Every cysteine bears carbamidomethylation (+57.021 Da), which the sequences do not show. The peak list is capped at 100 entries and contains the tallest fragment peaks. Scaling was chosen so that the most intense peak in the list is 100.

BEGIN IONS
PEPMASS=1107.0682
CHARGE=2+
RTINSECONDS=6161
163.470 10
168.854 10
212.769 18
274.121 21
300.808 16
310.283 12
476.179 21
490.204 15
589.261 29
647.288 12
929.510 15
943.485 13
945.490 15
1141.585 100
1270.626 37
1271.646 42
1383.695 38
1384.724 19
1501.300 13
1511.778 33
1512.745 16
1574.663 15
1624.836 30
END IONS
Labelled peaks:
ion	m/z
y8	929.510
y10	1141.585
y11	1270.626
y12	1383.695
y13	1511.778
y14	1624.836
b2	274.121
b5	589.261
b8	943.485
internal-CSEV	476.179
Top hit: ICSEVLQLEPDNVNALKDR, 0.90
Mods: only the fixed ones; Theoretical neutral mass: 2212.1158 Da; Bond coverage: 7 of 18; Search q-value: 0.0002; From protein: DnaJ homolog subfamily C member 3 (Dnajc3, Q9R0T3); Protein positions: 328-346; Protein's organism: Rattus norvegicus

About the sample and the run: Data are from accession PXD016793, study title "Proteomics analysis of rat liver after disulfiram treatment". Taxon: Rattus norvegicus. Recorded for this sample: strain: Sprague-Dawley; material: liver; treatment: none (standard diet alone); dose: 0 mg/kg body weight; medium: standard diet; time: 12 weeks. Digestion of the proteins employed trypsin. Acquired on Q Exactive with HCD.